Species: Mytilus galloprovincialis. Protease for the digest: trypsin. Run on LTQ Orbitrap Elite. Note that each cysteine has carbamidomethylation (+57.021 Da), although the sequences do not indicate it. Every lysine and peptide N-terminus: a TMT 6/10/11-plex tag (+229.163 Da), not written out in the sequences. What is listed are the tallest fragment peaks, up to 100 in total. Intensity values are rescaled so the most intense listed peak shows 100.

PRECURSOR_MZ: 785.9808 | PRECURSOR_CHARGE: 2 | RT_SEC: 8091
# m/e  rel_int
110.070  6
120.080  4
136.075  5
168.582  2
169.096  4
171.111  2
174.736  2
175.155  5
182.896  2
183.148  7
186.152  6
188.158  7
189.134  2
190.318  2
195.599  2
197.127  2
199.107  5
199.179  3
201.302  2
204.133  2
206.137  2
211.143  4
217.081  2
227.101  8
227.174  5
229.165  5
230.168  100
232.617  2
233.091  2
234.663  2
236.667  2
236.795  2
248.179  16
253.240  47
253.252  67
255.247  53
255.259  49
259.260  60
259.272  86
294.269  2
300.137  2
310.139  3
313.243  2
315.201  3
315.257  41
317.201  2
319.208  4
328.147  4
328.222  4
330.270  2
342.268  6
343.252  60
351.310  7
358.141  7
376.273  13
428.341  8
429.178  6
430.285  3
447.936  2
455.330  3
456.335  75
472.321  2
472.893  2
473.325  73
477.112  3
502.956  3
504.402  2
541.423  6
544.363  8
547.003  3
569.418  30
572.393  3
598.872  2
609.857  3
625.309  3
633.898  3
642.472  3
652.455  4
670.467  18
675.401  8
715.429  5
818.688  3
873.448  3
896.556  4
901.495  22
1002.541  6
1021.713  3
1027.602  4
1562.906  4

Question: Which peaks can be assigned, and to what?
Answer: intact tag at 230.168, int(MAP) at 300.137, int(TPE-H2O) at 310.139, a1 at 315.257, int(TPE) at 328.147, int(LIT) at 328.222, b1 at 343.252, int(PEM) at 358.141, y1 at 376.273, a2 at 428.341, int(PEMA) at 429.178, b2 at 456.335, y2 at 473.325, a3 at 541.423, y3 at 544.363, b3 at 569.418, a4 at 642.472, b4-H2O at 652.455, b4 at 670.467, y4 at 675.401, b6 at 896.556, y6 at 901.495, y7 at 1002.541, b7 at 1027.602

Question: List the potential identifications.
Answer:
1. ILITPEMAPK [near certain, 99%]

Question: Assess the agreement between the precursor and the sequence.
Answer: The computed m/z is 785.9858; the error is therefore -6.3 ppm.